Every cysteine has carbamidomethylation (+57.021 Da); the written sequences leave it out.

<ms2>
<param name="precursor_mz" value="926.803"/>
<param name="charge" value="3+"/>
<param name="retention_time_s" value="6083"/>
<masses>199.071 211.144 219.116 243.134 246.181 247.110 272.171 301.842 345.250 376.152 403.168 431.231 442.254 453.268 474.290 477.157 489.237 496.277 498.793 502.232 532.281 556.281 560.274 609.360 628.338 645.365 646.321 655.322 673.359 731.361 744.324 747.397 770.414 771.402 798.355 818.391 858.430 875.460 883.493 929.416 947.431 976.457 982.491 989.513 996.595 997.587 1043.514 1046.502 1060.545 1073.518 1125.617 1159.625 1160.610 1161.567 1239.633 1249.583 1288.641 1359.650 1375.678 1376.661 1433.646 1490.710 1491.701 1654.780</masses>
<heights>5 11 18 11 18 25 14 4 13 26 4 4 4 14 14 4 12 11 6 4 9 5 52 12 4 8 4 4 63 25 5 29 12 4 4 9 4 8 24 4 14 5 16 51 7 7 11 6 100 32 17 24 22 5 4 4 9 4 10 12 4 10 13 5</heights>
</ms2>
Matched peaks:
y(2) +VK 246.181
y(3) +V 345.250
y(4) +E 474.290
y(6) +CL 747.397
y(7) +Q 875.460
y(8) +N 989.513
y(9) +A 1060.545
y(10) +V 1159.625
y(11) +E 1288.641
y(12) +S 1375.678
y(13) +D 1490.710
b(2) +M[Oxidation]V 247.110
b(3) +E 376.152
b(4) +L 489.237
b(5) +A 560.274
b(6) +L 673.359
b(7) +P 770.414
b(8) +L 883.493
b(10) +LE 1125.617
y(7)-NH3 858.430
y(9)-NH3 1043.514
y(14)-H2O++ 818.391
b(5)-CH4SO 496.277
b(6)-CH4SO 609.360
a(2) 219.116
a(5) 532.281
a(6) 645.365
int(LP) 211.144
int(EL) 243.134
int(PLLE) 453.268
int(CLEV) 502.232
int(PLLEYD) 731.361
First choice: M[Oxidation]VELALPLLEYDSEVANQCLEVVK - 99%
PTMs: oxidation on M1; Chemical formula: C122H200N28O41S2; Theoretical neutral mass: 2777.3867 Da; Backbone bonds with an ion: 19 of 23; Protein: Importin N-terminal domain-containing protein (SMACR_04965, A0A8S8ZZS3); Position in protein: 762-785

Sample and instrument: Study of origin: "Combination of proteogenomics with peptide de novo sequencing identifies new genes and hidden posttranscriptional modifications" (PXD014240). Material from Sordaria macrospora was analysed. The peptides result from digestion with trypsin.